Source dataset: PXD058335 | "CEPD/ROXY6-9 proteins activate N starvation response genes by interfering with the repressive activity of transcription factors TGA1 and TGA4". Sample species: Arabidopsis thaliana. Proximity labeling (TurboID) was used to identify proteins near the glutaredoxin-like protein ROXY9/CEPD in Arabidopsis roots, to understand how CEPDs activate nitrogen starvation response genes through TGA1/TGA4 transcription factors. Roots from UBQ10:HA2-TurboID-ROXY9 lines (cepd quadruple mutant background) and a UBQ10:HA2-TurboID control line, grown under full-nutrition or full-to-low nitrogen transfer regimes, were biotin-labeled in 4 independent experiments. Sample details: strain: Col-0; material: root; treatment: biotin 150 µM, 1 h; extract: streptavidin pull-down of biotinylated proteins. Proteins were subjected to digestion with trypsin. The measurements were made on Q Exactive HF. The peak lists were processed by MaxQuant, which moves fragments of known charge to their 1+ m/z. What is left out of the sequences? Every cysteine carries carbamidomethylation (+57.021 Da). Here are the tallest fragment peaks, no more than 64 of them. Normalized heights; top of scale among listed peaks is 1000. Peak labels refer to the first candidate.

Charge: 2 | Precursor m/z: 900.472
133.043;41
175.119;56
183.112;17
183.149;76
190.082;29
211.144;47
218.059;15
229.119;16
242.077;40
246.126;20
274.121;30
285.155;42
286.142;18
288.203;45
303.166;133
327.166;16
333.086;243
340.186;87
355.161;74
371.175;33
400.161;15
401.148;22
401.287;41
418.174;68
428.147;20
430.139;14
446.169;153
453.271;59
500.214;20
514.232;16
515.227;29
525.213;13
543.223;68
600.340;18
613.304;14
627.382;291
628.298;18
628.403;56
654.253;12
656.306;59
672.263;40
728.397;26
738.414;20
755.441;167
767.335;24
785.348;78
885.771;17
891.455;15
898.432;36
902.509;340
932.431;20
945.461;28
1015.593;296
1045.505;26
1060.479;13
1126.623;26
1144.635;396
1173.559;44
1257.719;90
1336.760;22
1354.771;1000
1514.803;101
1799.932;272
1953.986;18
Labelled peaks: y1 (175.119) | y2 (288.203) | y3 (401.287) | y5 (627.382) | y6 (755.441) | y7 (902.509) | y8 (1015.593) | y9 (1144.635) | y10 (1257.719) | y11 (1354.771) | y12 (1514.803) | b2 (229.119) | b3 (286.142) | b4 (446.169) | b5 (543.223) | b6 (656.306) | b7 (785.348) | b8 (898.432) | b9 (1045.505) | b10 (1173.559) | y6-NH3 (738.414) | y9-H2O (1126.623) | y11-H2O (1336.760) | b5-H2O (525.213) | b7-H2O (767.335) | a4 (418.174) | a5 (515.227) | parent (1799.932) | int. PI-CO (183.149) | int. PI (211.144) | int. GC (218.059) | int. N(deam)GC (333.086) | int. PIE (340.186) | int. QPE (355.161) | int. CPI (371.175) | int. N(deam)GCP (430.139) | int. PIEL (453.271) | int. CPIE (500.214) | int. PIELF (600.340) | int. PIELFQ (728.397) | C(cam) immonium (133.043)
First choice: LN(deam)GCPIELFQPEILR
Reliability: 98%
Modifications: deamidation on N2
Formula: C81H130N20O24S
Intensity explained: 88%
Backbone bonds with an ion: 12 of 14
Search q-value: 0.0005
Observed mass: 1798.929 Da